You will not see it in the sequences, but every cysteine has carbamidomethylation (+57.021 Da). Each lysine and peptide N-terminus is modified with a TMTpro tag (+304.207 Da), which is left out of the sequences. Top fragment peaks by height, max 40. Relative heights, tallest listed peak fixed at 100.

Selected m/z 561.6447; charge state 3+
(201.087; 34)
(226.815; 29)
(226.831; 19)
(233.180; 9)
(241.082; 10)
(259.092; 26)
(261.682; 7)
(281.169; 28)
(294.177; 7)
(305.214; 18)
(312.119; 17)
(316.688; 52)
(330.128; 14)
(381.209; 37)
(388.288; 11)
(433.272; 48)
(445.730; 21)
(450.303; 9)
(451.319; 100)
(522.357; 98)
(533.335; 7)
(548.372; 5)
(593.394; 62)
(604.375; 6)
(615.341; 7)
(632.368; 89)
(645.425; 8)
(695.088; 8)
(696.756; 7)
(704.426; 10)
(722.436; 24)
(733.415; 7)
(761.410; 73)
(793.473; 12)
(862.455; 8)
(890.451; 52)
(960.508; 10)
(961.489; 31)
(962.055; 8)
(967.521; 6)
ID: QQAEEAEAAK [99%]
Chemical formula: C59[13C]14H121N15[15N]4O25
Theoretical neutral mass: 1681.9132 Da
Bonds covered: 8 of 9
Taxon: Bdellovibrio bacteriovorus
Order not shown by the fragments: Q2-A3
Peak assignments: 451.319 = y1; 522.357 = y2; 632.368 = b3; 761.410 = b4; 593.394 = y3; 890.451 = b5; 433.272 = b1; 201.087 = AE internal; 961.489 = b6; 259.092 = EE internal; 722.436 = y4; 305.214 = tag ion; 312.119 = AEE-H2O internal; 330.128 = AEE internal; 793.473 = y5; 241.082 = EE-H2O internal; 704.426 = y4-H2O; 862.455 = a5; 533.335 = a2; 733.415 = a4; 615.341 = b3-NH3; 261.682 = y2^2+; 604.375 = a3

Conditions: Organism(s): Bdellovibrio bacteriovorus HD100. The peptides result from digestion with trypsin. Mass spectrometer used: Orbitrap Fusion Lumos.